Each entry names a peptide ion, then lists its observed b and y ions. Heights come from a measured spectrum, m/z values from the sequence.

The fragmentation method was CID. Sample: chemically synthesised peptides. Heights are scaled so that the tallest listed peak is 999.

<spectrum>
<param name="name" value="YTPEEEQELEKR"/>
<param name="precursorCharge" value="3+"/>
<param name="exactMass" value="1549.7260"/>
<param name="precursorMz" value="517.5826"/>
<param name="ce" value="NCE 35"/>
<peak_mz>694.3386 643.8148 265.1183</peak_mz>
<relInt>10 999 100</relInt>
<ion>"y11²⁺" "y10²⁺" "b2"</ion>
</spectrum>

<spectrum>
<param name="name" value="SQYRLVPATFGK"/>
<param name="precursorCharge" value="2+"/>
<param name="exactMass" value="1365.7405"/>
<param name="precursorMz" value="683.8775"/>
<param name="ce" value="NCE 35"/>
<peak_mz>1220.6422 1163.6207 1151.6571 1016.5524 988.5938 915.5047 844.4676 832.4927 747.4148 719.4086 648.3464 640.3615 620.3402 610.8248 576.3322 535.2623 523.2875 508.7798 494.8005 458.2560 452.2504 351.2027 204.1343</peak_mz>
<relInt>160 250 30 290 50 190 30 50 999 290 100 20 809 20 70 70 40 30 20 10 110 160 60</relInt>
<ion>"b11" "b10" "y10" "b9" "y9" "b8" "b7" "y8" "b6" "y7" "b5" "y11²⁺" "y6" "b11²⁺" "y10²⁺" "b4" "y5" "b9²⁺" "y9²⁺" "b8²⁺" "y4" "y3" "y2"</ion>
</spectrum>

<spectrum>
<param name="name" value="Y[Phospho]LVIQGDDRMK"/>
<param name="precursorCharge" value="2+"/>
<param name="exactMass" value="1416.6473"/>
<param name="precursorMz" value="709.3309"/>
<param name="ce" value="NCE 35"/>
<peak_mz>1271.5490 1140.5085 1061.5408 984.4074 962.4724 869.3804 849.3883 754.3535 721.3298 697.3320 664.3083 587.8161 570.7579 569.2735 549.2814 531.2740 481.7398 456.1894 434.2544 425.1978 357.1210 278.1533</peak_mz>
<relInt>100 60 60 70 879 70 999 30 829 140 90 90 60 260 470 829 290 849 280 60 609 30</relInt>
<ion>"b10" "b9" "y9" "b8" "y8" "b7" "y7" "b6" "y6" "b5" "y5" "y10²⁺" "b9²⁺" "b4" "y4" "y9²⁺" "y8²⁺" "b3" "y3" "y7²⁺" "b2" "y2"</ion>
</spectrum>

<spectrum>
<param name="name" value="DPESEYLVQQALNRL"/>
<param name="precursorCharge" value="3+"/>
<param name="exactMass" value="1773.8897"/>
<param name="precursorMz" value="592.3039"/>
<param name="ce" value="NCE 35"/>
<peak_mz>1260.5742 1189.5371 1061.4786 1054.6367 941.5527 933.4200 842.4843 834.3516 822.4048 781.9123 721.2675 717.3910 714.4257 673.8750 586.3671 558.2042 527.8220 515.3300 471.2800 429.1616 421.7458 402.2459 357.7165 342.1296 288.2030 258.1686 213.0870</peak_mz>
<relInt>35 18 70 70 88 386 158 421 999 35 105 88 333 88 263 158 526 789 263 123 316 316 105 53 105 35 18</relInt>
<ion>"b11" "b10" "b9" "y9" "y8" "b8" "y7" "b7" "b14²⁺" "y13²⁺" "b6" "y12²⁺" "y6" "y11²⁺" "y5" "b5" "y9²⁺" "y4" "y8²⁺" "b4" "y7²⁺" "y3" "y6²⁺" "b3" "y2" "y4²⁺" "b2"</ion>
</spectrum>

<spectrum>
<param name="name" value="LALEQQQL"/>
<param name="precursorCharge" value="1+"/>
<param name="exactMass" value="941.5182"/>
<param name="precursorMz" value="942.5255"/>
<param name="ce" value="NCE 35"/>
<peak_mz>829.4414 811.4308 758.4043 683.3723 645.3203 555.3137 516.2776 427.2551 388.2191</peak_mz>
<relInt>60 999 270 519 60 200 100 50 70</relInt>
<ion>"y7" "b7" "y6" "b6" "y5" "b5" "y4" "b4" "y3"</ion>
</spectrum>

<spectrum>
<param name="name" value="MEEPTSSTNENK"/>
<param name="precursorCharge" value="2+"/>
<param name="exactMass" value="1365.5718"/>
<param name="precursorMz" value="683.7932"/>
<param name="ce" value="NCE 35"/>
<peak_mz>1235.5386 1220.4736 1106.4307 977.3881 880.4007 863.3452 779.3530 762.2974 692.3210 675.2654 618.2729 605.2889 588.2334 504.2412 440.7040 390.1329 261.0904</peak_mz>
<relInt>20 20 260 999 30 20 100 30 80 190 30 60 50 30 10 310 210</relInt>
<ion>"y11" "b11" "b10" "b9" "y8" "b8" "y7" "b7" "y6" "b6" "y11²⁺" "y5" "b5" "y4" "y8²⁺" "b3" "b2"</ion>
</spectrum>

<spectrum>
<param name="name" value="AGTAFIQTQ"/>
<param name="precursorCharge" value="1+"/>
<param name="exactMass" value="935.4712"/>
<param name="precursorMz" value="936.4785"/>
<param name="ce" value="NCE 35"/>
<peak_mz>865.4414 808.4199 790.4094 707.3723 689.3617 636.3351 561.3031 489.2667 448.2191 376.1827</peak_mz>
<relInt>300 100 999 87 774 150 400 250 50 237</relInt>
<ion>"y8" "y7" "b8" "y6" "b7" "y5" "b6" "y4" "b5" "y3"</ion>
</spectrum>

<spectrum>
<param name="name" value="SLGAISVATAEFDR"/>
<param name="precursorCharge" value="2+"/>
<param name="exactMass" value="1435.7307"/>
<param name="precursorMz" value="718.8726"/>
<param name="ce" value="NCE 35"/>
<peak_mz>1262.6263 1236.6219 1179.6005 1147.5994 1108.5634 1000.5309 995.4792 908.4472 871.4883 809.3788 800.4512 738.3417 699.4036 675.3566 637.2940 628.3665 618.8146 566.2569 554.7853 529.2980 498.2433 442.2660 437.2143 329.1819 290.1459 258.1448</peak_mz>
<relInt>30 90 20 20 260 60 999 280 70 909 60 470 100 30 320 130 60 340 10 60 50 190 130 120 40 50</relInt>
<ion>"b13" "y12" "y11" "b12" "y10" "b11" "y9" "y8" "b10" "y7" "b9" "y6" "b8" "y13²⁺" "y5" "b7" "y12²⁺" "y4" "y10²⁺" "b6" "y9²⁺" "b5" "y3" "b4" "y2" "b3"</ion>
</spectrum>

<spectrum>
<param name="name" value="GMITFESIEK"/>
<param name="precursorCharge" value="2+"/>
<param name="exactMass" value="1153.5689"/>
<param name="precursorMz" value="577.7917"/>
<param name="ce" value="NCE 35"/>
<peak_mz>1008.4706 966.5142 879.4280 853.4302 766.3440 752.3825 679.3120 605.3141 550.2694 549.2810 483.7608 476.2715 427.2187 403.2010 389.2395 303.1607 302.1533 276.1554 189.0692</peak_mz>
<relInt>80 360 40 999 40 509 120 300 110 20 470 200 10 210 50 20 160 30 80</relInt>
<ion>"b9" "y8" "b8" "y7" "b7" "y6" "b6" "y5" "b5" "y9²⁺" "y8²⁺" "y4" "y7²⁺" "b4" "y3" "y5²⁺" "b3" "y2" "b2"</ion>
</spectrum>

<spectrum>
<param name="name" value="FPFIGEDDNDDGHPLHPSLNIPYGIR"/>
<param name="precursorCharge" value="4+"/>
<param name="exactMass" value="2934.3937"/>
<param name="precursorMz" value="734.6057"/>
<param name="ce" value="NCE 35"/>
<peak_mz>1459.5760 1322.5172 1266.6953 1265.4957 1216.0673 1166.0375 1150.4688 1129.6365 1123.0353 1109.4955 1065.5217 1052.4740 1035.4418 1032.5836 1008.0083 995.9319 952.4159 950.9869 945.5516 930.1157 921.3989 903.8895 897.7648 893.4734 883.4066 864.3994 848.7419 835.9599 835.3601 832.4676 811.0473 807.4492 806.3719 792.0401 778.8181 777.6941 749.0259 739.9994 738.9197 718.4246 710.6836 701.9850 691.3450 690.3933 672.3413 664.2904 635.2797 633.8513 605.3406 602.9288 595.9847 565.3218 562.3024 557.6423 508.2878 505.2809 473.2794 392.1969 359.7159 345.2245 303.1739 245.1284</peak_mz>
<relInt>10 20 40 50 50 120 50 110 30 110 10 40 20 40 20 10 10 40 120 30 70 629 380 60 20 20 220 80 30 190 719 20 60 50 170 539 40 320 70 120 70 50 90 20 100 110 40 50 999 30 70 480 30 100 70 90 10 80 20 30 80 70</relInt>
<ion>"b13" "b12" "y11" "b11" "y22²⁺" "b21²⁺" "b10" "y10" "y20²⁺" "b20²⁺" "y19²⁺" "b19²⁺" "b9" "y9" "y18²⁺" "b18²⁺" "b17²⁺" "y17²⁺" "y8" "y25³⁺" "b8" "b16²⁺" "y24³⁺" "y16²⁺" "b24³⁺" "b23³⁺" "y23³⁺" "y15²⁺" "b15²⁺" "y7" "y22³⁺" "y14²⁺" "b7" "y21³⁺" "b14²⁺" "b21³⁺" "y20³⁺" "b20³⁺" "y13²⁺" "y6" "y19³⁺" "b19³⁺" "b6" "y12²⁺" "y18³⁺" "b18³⁺" "b17³⁺" "y11²⁺" "y5" "b16³⁺" "y16³⁺" "y10²⁺" "b5" "y15³⁺" "y4" "b4" "y8²⁺" "b3" "y6²⁺" "y3" "y5²⁺" "b2"</ion>
</spectrum>

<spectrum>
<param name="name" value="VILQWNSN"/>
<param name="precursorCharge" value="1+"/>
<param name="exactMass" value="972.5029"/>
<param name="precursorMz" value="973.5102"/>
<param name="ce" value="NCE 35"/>
<peak_mz>874.4418 841.4567 761.3577 754.4246 648.2736 640.3817 520.2150 454.3024 326.2438</peak_mz>
<relInt>30 879 979 829 619 999 589 360 40</relInt>
<ion>"y7" "b7" "y6" "b6" "y5" "b5" "y4" "b4" "b3"</ion>
</spectrum>